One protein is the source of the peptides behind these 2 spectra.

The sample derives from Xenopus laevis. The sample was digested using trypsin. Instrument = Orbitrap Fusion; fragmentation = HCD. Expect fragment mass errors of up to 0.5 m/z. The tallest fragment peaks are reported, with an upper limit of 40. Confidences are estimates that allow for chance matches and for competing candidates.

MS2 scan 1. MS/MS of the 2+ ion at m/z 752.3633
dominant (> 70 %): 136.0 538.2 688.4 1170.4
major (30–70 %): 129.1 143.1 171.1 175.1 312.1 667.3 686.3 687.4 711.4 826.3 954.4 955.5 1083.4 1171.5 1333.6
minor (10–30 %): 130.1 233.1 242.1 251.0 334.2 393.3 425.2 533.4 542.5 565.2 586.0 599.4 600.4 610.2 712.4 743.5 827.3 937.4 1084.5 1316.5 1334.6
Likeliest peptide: AVYSEQDTGQIHR [near certain]
Peak annotations:
136.0 → imm Y
143.1 → a(2)
171.1 → b(2)
175.1 → y(1)
312.1 → y(2)
334.2 → b(3)
393.3 → a(4)
425.2 → y(3)
533.4 → y(9)-18^2
542.5 → y(9)^2
586.0 → y(10)^2
610.2 → y(5)
667.3 → y(11)^2
711.4 → y(6)
712.4 → y(6) M+1
743.5 → parent-18^2
826.3 → y(7)
827.3 → y(7) M+1
937.4 → y(8)-17
954.4 → y(8)
955.5 → y(8) M+1
1083.4 → y(9)
1084.5 → y(9) M+1
1170.4 → y(10)
1171.5 → y(10) M+1
1316.5 → y(11)-17
1333.6 → y(11)
1334.6 → y(11) M+1

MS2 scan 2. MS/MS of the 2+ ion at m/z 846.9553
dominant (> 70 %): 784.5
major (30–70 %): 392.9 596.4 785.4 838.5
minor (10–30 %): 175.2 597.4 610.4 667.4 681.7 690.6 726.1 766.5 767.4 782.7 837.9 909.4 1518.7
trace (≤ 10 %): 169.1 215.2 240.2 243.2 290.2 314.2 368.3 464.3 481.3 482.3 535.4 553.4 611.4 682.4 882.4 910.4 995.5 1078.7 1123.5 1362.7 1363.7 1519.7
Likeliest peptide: EIAPAAQLDPQLRDR [near certain]
Peak annotations:
175.2 → y(1)
215.2 → a(2)
243.2 → b(2)
290.2 → y(2)
314.2 → b(3)
464.3 → b(5)-18
482.3 → b(5)
535.4 → b(6)-18
553.4 → b(6)
681.7 → y(12)-18^2 or b(7)
690.6 → y(12)^2
726.1 → y(13)^2
766.5 → y(6)-18 or a(8)
767.4 → y(6)-17
782.7 → y(14)^2
784.5 → y(6)
785.4 → y(6) M+1
837.9 → parent-18^2
882.4 → y(7)-17
909.4 → b(9)
910.4 → b(9) M+1
995.5 → y(8)-17
1123.5 → y(9)-17
1362.7 → y(12)-17
1363.7 → y(12)-17 M+1
1518.7 → b(14)
1519.7 → b(14) M+1

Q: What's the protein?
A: Pyruvate carboxylase (LOC108715122, A0A1L8GCZ4).

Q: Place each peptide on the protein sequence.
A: AVYSEQDTGQIHR (65-77), EIAPAAQLDPQLRDR (276-290).

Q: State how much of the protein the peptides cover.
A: Coverage by residue: 28 of 1177 (2%).